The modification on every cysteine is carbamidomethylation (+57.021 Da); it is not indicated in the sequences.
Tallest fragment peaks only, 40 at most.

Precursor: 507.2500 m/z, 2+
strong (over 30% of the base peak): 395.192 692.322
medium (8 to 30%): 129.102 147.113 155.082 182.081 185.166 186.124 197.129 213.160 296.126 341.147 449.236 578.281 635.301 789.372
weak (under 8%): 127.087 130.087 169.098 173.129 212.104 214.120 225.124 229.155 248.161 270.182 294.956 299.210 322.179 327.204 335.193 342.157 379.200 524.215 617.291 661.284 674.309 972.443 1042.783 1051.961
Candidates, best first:
#1 [Gln->pyro-Glu]-QLPGGENSTK: 0.99
Modifications: cyclisation to pyroglutamate on the N-terminus
Molecular formula: C42H68N12O17
Mass error: +2.9 ppm
Matched intensity: 72%
Bond coverage: 8 of 9
From protein: ATPase PAAT (PAAT, Q9H8K7)
Taxon: Homo sapiens
Order not fixed by the main ion series: Q1-L2
Interpreted peaks: 147.11 = y1, 248.16 = y2, 335.19 = y3, 449.24 = y4, 578.28 = y5, 635.30 = y6, 692.32 = y7, 789.37 = y8, 395.19 = y8++, 225.12 = b2, 322.18 = b3, 379.20 = b4, 129.10 = y1-H2O, 130.09 = y1-NH3, 617.29 = y6-H2O, 674.31 = y7-H2O, 197.13 = a2, 127.09 = int. PG-CO, 155.08 = int. PG, 212.10 = int. PGG, 341.15 = int. PGGE

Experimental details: The sample is from Homo sapiens. Acquired with HCD fragmentation.